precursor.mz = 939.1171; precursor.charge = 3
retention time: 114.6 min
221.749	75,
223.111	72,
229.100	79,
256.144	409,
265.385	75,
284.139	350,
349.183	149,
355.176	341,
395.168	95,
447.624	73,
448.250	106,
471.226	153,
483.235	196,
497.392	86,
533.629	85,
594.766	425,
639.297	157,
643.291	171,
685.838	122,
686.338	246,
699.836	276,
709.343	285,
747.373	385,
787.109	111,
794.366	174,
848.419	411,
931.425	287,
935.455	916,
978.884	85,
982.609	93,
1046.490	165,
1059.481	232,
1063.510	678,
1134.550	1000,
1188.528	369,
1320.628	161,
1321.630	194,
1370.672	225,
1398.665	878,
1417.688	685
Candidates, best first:
* C(+39.99)ILTWHHQEPLPWAQSTGNQVSSR, fair, 70%
Annotation:
| m/z | ion |
|---|---|
| 349.183 | y3+ |
| 448.250 | y4+ |
| 747.373 | y7+ |
| 848.419 | y8+ |
| 935.455 | y9+ |
| 1063.510 | y10+ |
| 1134.550 | y11+ |
| 1320.628 | y12+ |
| 1417.688 | y13+ |
| 709.343 | y13++ |
| 471.226 | b4+ |
| 794.366 | b6+ |
| 931.425 | b7+ |
| 1059.481 | b8+ |
| 1188.528 | b9+ |
| 594.766 | b9++ |
| 643.291 | b10++ |
| 1398.665 | b11+ |
| 699.836 | b11++ |
| 1046.490 | y10-NH3+ |
| 639.297 | b5-H2O+ |
| 229.100 | a2+ |
| 1370.672 | a11+ |
| 256.144 | int. PW-CO |
| 284.139 | int. PW |
| 355.176 | int. PWA |
| 395.168 | int. HQE |
| 483.235 | int. PWAQ |
| 1321.630 | y12+ 13C |

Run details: In terms of species, the sample is from Dicentrarchus labrax. Conditions of this sample: material: liver; time: 85 days of feeding. Digestion enzyme: trypsin. Instrument for these spectra: Q Exactive.